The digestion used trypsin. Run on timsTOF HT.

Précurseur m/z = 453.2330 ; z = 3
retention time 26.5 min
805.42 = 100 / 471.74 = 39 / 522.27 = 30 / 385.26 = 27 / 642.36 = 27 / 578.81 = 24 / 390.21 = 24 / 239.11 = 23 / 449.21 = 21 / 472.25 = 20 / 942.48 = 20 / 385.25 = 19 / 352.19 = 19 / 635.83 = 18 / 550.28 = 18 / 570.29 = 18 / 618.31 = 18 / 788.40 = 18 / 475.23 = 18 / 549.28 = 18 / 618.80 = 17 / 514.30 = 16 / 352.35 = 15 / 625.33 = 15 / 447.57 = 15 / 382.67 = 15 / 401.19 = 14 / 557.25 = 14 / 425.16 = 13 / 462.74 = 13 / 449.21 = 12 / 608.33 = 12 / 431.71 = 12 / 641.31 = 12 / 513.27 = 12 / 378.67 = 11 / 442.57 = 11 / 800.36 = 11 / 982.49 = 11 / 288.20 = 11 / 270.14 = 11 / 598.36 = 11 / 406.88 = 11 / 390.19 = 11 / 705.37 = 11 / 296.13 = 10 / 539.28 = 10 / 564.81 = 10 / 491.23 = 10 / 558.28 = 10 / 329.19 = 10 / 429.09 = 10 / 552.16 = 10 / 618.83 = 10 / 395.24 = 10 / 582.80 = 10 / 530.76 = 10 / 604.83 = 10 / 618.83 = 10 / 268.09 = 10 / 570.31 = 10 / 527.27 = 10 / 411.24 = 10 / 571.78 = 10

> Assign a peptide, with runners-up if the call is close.
SNLTHYQEPLR
Match confidence: high, 99%
Alternatives: none found

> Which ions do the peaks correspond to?
805.42  y6
471.74  y7++
522.27  y8++
385.26  y3
642.36  y5
578.81  y9++
942.48  y7
635.83  y10++
570.29  y9-NH3++
788.40  y6-NH3
514.30  y4
625.33  y5-NH3
462.74  y7-H2O++
513.27  y8-H2O++
288.20  y2

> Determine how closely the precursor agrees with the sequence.
The theoretical value, m/z 453.2335, yields a relative error of -1.1 ppm.

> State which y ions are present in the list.
y2, y3, y4, y5, y6, y7, y8, y9 and y10.

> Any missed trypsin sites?
Zero.